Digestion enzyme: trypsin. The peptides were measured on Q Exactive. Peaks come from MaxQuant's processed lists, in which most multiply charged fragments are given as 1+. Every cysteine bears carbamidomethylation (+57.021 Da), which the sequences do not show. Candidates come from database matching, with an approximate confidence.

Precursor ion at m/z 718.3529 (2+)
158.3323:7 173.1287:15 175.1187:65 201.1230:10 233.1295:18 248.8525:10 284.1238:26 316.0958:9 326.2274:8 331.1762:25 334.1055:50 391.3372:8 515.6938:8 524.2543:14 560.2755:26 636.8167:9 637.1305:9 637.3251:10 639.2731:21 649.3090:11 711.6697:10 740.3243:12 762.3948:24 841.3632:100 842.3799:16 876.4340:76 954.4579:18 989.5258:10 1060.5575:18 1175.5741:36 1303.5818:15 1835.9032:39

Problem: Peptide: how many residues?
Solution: Its length is 12 residues.

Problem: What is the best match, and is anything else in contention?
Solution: YPDAINLCNSIR
Probability correct: 99%

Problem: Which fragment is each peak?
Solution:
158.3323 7 unassigned
173.1287 15 unassigned
175.1187 65 y1
201.1230 10 unassigned
233.1295 18 a2
248.8525 10 unassigned
284.1238 26 int PDA
316.0958 9 unassigned
326.2274 8 unassigned
331.1762 25 unassigned
334.1055 50 unassigned
391.3372 8 unassigned
515.6938 8 unassigned
524.2543 14 unassigned
560.2755 26 b5
636.8167 9 y11²⁺
637.1305 9 unassigned
637.3251 10 unassigned
639.2731 21 unassigned
649.3090 11 y5
711.6697 10 unassigned
740.3243 12 unassigned
762.3948 24 y6
841.3632 100 unassigned
842.3799 16 unassigned
876.4340 76 y7
954.4579 18 unassigned
989.5258 10 y8
1060.5575 18 y9
1175.5741 36 y10
1303.5818 15 unassigned
1835.9032 39 unassigned

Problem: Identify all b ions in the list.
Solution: b5.

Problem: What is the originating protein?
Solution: RRM domain-containing protein (CELE_W05F2.6, Q9TYT7), residues 416 to 427.

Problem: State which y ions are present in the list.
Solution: y1, y5, y6, y7, y8, y9, y10 and y11.